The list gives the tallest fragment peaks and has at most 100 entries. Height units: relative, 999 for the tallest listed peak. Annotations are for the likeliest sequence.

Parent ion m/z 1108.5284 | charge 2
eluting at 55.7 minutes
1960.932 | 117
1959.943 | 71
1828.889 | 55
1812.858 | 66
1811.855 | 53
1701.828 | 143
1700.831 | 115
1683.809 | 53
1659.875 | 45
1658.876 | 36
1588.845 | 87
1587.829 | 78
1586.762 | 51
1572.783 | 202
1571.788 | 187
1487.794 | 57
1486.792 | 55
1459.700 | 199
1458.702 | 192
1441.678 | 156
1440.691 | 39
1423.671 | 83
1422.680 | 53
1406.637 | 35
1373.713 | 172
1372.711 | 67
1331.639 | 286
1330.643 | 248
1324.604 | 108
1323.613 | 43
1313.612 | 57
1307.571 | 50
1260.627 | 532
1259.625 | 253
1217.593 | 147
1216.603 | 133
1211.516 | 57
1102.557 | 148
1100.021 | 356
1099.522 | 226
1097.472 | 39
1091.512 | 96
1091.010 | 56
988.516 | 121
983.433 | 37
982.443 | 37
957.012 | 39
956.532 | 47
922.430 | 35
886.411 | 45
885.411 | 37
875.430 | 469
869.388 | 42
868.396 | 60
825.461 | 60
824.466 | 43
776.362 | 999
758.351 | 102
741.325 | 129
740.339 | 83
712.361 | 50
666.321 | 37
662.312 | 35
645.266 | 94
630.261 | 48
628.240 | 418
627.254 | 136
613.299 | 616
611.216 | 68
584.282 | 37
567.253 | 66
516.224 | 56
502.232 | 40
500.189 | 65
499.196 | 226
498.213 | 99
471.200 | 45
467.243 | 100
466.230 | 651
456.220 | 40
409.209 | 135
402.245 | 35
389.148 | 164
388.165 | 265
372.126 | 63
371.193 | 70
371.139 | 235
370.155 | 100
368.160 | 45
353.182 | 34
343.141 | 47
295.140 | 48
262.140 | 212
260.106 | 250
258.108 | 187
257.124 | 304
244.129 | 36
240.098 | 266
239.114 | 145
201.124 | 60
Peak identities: 262.140 (y2 +DK); 409.209 (y3 +F); 466.230 (y4 +G); 613.299 (y5 +F); 776.362 (y6 +Y); 875.430 (y7 +V); 988.516 (y8 +I); 1102.557 (y9 +N); 1216.603 (y10 +N); 1330.643 (y11 +N); 1458.702 (y12 +Q); 1571.788 (y13 +L); 1700.831 (y14 +E); 1828.889 (y15 +Q); 1959.943 (y16 +M); 257.124 (b2 +QQ); 388.165 (b3 +M); 516.224 (b4 +Q); 645.266 (b5 +E); 758.351 (b6 +L); 886.411 (b7 +Q); 1440.691 (b12); 244.129 (y2-18); 1313.612 (y11-17); 1441.678 (y12-17); 1683.809 (y14-17); 1811.855 (y15-17); 239.114 (b2-18); 240.098 (b2-17); 370.155 (b3-18); 371.139 (b3-17); 498.213 (b4-18); 499.196 (b4-17); 627.254 (b5-18); 628.240 (b5-17); 740.339 (b6-18); 741.325 (b6-17); 868.396 (b7-18); 869.388 (b7-17); 982.443 (b8-18); 983.433 (b8-17); 1097.472 (b9-17); 1211.516 (b10-17); 1323.613 (b11-18); 1324.604 (b11-17); 1422.680 (b12-18); 1423.671 (b12-17); 1099.522 (p-18^2+); 1100.021 (p-17^2+); 258.108 (int. QE); 260.106 (int. QM); 343.141 (int. NNN); 353.182 (int. QEL-18); 368.160 (int. YFG); 371.193 (int. QEL); 389.148 (int. MQE); 456.220 (int. NNNI); 471.200 (int. QNNN); 502.232 (int. MQEL); 1217.593 (y10 M+1); 1331.639 (y11 M+1); 1459.700 (y12 M+1); 1572.783 (y13 M+1); 1701.828 (y14 M+1); 1812.858 (y15-17 M+1); 1960.932 (y16 M+1)
Shortlist:
1) QQMQELQNNNIVYFGFDK (99%)
Formula: C98H146N26O31S
Precursor mass error: +2.5 ppm
Share of listed intensity explained: 80%
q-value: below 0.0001
Protein: Peptidoglycan-associated lipoprotein (pal, A0A6L9JI69)
Organism: Photorhabdus laumondii
Precursor neutral mass: 2215.042 Da
Order taken from the database: D17-K18

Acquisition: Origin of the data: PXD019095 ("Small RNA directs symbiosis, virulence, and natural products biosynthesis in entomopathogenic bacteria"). The sample was prepared from Photorhabdus laumondii. The protein sample was treated with trypsin for digestion. Recorded on Q Exactive.